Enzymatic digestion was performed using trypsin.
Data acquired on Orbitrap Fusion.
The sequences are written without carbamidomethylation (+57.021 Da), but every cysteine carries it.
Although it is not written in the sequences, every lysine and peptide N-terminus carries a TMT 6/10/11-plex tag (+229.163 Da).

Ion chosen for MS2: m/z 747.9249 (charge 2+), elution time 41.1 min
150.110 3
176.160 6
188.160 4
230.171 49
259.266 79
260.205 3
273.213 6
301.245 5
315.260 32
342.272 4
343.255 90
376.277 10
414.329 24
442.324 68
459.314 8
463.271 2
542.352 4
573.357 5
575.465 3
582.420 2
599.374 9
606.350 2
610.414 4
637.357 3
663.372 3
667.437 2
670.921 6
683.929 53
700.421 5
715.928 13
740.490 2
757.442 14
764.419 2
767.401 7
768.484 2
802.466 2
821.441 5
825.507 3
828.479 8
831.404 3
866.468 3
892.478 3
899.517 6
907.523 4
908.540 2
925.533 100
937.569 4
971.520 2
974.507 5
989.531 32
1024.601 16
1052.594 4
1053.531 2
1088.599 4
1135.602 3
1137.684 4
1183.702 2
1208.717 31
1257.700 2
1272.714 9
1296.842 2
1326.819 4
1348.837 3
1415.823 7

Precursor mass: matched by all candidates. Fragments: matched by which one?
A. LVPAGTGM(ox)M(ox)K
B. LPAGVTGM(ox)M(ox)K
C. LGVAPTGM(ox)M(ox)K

Result: A, LVPAGTGM(ox)M(ox)K. Ion matches (b and y): 8 for A, 5 for B and 5 for C.

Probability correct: 99%
Assigned peaks:
mz,ion
230.171,whole tag
315.260,a1
343.255,b1
376.277,y1
414.329,a2
442.324,b2
459.314,y2-CH4SO
582.420,a4
606.350,y3-CH4SO
610.414,b4
663.372,y4-CH4SO
667.437,b5
715.928,parent-CH4SO²⁺
740.490,a6
764.419,y5-CH4SO
768.484,b6
821.441,y6-CH4SO
825.507,b7
892.478,y7-CH4SO
908.540,b8-CH4SO
989.531,y8-CH4SO
1053.531,y8
1088.599,y9-CH4SO